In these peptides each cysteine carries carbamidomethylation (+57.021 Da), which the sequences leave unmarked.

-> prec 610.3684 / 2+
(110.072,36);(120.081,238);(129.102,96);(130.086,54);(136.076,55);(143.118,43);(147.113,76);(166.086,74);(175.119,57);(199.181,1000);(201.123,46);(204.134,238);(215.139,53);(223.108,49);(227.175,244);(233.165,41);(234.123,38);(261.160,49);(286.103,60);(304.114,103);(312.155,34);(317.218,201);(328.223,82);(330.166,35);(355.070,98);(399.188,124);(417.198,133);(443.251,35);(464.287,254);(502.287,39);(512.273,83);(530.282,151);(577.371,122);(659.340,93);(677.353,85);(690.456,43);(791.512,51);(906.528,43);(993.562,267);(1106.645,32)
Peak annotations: 147.11 is y1 +K, 204.13 is y2 +G, 317.22 is y3 +L, 464.29 is y4 +F, 577.37 is y5 +L, 690.46 is y6 +L, 906.53 is y8 +DT, 993.56 is y9 +S, 1106.65 is y10 +L, 227.18 is b2 +LL, 530.28 is b5 +SDT, 129.10 is y1-H2O, 130.09 is y1-NH3, 512.27 is b5-H2O, 199.18 is a2, 502.29 is a5, 201.12 is int(LS), 215.14 is int(TL), 233.17 is int(LF-CO), 261.16 is int(LF), 286.10 is int(SDT-H2O), 304.11 is int(SDT), 312.16 is int(DTL-H2O), 328.22 is int(TLL), 330.17 is int(DTL), 417.20 is int(LSDT), 443.25 is int(DTLL), 120.08 is Imm-F
Rank 1: LLSDTLLFLGK [99%]
Modified residues: none
Chemical formula: C58H98N12O16
Calculated monoisotopic mass: 1218.7224 Da
Explained intensity: 83%
Bond coverage: 9 of 10
Neutral mass: 1218.722 Da
Stretches of unproven order: D4-T5

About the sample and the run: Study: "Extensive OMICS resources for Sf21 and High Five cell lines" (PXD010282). Species in the dataset: Spodoptera frugiperda and Trichoplusia ni. Conditions of this sample: strain: Sf21; material: cells; extract: tryptic peptides, high pH reversed-phase prefractionated; method: MaxQuant Andromeda peak list, HCD FTMS. Digestion protease: trypsin. Fragment peaks have been charge-reduced to 1+ wherever their charge could be determined.